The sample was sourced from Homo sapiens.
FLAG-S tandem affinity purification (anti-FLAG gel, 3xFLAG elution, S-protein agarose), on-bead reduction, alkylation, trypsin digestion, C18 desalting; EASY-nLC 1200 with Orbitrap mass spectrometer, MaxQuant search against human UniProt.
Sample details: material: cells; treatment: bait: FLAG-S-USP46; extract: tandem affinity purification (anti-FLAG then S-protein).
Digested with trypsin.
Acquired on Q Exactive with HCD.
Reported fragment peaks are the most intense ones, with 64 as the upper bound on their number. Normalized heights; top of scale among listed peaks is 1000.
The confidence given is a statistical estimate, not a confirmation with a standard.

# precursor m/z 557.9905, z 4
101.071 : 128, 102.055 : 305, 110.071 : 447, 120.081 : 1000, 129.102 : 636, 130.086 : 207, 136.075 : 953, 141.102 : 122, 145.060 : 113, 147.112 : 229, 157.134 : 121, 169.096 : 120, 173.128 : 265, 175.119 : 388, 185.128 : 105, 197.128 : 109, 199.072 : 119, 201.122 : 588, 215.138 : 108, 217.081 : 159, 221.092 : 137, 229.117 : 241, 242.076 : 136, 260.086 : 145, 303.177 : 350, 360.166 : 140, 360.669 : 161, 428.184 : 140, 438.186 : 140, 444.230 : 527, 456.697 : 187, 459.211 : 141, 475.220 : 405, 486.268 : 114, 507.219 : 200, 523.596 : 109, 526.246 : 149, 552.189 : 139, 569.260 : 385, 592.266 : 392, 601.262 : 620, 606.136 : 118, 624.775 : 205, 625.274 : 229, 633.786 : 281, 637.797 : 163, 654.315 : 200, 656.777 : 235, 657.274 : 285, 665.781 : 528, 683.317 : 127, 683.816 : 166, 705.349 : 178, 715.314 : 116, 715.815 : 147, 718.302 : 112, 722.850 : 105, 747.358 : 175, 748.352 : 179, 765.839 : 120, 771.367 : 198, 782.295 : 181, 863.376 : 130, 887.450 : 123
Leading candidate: YGDSEFTVQ(+0.98)STTGHC(+57.02)VHM(+15.99)R, 98%
Formula: C92H137N27O34S2
Calculated monoisotopic mass: 2227.9263 Da
Precursor error: +3.0 ppm
Backbone bonds with an ion: 12 of 18
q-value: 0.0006
Source protein: Heterogeneous nuclear ribonucleoprotein F (HNRNPF, P52597)
Location: 276-294
Species: Homo sapiens
What each peak is: 102.055 immonium E | 110.071 immonium H | 120.081 immonium F | 136.075 immonium Y | 173.128 int. TV-CO | 175.119 y1 | 199.072 int. SE-H2O | 201.122 int. TV | 217.081 int. SE | 221.092 b2 | 229.117 int. VQ(+0.98) | 242.076 int. GDS-H2O | 260.086 int. GDS | 428.184 y6^2+ | 456.697 y7^2+ | 459.211 y3 | 475.220 y8-CH4SO^2+ | 507.219 y8^2+ | 552.189 b5 | 569.260 y10-CH4SO^2+ | 592.266 y10-H2O^2+ | 601.262 y10^2+ | 633.786 y11-CH4SO^2+ | 656.777 y11-H2O^2+ | 657.274 y11-NH3^2+ | 665.781 y11^2+ | 683.317 y12-CH4SO^2+ | 683.816 y12-CH4SO^2+ isotope | 715.314 y12^2+ | 715.815 y12^2+ isotope | 718.302 y5 | 765.839 y13^2+ | 782.295 b7-H2O